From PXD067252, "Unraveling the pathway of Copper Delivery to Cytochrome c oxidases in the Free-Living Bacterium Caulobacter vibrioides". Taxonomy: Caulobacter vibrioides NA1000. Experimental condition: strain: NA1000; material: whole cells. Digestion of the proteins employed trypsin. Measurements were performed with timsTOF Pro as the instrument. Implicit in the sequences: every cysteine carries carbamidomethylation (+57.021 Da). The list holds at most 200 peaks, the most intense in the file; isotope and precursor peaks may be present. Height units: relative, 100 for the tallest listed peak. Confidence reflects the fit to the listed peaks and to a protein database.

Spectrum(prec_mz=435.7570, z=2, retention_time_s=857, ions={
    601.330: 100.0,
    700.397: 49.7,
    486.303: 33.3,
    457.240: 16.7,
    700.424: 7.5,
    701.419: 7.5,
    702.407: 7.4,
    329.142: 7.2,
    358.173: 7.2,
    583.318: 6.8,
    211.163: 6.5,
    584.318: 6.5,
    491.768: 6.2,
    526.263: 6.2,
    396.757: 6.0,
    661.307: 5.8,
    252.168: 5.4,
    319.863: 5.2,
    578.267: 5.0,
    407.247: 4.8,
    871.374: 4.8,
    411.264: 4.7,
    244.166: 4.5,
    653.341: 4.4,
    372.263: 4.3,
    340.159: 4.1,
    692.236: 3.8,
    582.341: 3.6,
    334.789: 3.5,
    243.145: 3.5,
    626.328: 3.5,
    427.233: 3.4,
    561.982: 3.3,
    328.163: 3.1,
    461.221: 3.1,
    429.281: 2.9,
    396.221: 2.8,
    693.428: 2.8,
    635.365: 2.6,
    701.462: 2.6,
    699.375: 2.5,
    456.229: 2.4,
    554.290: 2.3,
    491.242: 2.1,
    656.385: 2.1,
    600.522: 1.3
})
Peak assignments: int GGK 243.145 | y2 244.166 | b3-H2O 252.168 | int VDGG 329.142 | int DGGK 358.173 | y3 372.263 | y8²⁺ 407.247 | y4 429.281 | y5 486.303 | y6-H2O 583.318 | y6 601.330 | y7 700.397
Candidate: GLVDGGKPK
Certainty: 99%
Modified residues: none; Molecular formula: C38H67N11O12; Calculated mass: 869.4971 Da; Precursor mass error: +2.7 ppm; Intensity explained: 60%; Bonds covered: 7 of 8; Measured neutral mass: 869.499 Da